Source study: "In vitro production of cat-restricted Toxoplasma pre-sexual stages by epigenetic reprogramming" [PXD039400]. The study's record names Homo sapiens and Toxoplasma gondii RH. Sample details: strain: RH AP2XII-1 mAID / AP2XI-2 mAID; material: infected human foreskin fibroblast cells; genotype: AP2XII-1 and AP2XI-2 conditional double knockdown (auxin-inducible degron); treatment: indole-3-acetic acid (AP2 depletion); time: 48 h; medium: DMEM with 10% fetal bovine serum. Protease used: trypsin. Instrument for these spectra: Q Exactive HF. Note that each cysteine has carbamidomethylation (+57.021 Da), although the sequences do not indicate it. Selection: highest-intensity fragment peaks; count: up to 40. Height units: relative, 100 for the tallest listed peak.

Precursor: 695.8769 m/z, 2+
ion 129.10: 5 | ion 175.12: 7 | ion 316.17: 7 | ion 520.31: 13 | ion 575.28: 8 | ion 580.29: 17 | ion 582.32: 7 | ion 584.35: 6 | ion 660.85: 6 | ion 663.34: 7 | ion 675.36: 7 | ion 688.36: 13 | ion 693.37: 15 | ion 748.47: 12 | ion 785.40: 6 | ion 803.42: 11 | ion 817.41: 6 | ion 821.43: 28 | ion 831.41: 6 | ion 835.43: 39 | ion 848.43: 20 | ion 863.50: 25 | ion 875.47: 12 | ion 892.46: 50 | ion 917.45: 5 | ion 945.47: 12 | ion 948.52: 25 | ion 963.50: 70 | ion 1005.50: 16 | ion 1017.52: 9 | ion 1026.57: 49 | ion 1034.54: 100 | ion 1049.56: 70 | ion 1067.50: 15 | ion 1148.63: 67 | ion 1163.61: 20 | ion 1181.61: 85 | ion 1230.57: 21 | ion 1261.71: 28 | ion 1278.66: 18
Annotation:
* 175.12 = y1
* 748.47 = y6
* 863.50 = y7
* 1026.57 = y8
* 1163.61 = y9
* 582.32 = y9^2
Likeliest peptide: NLHYDTFLVIR [fairly confident, 85%] or anything else [doubtful, 15%]
Modifications: none
Mass error: -0.9 ppm
Matched intensity: 13%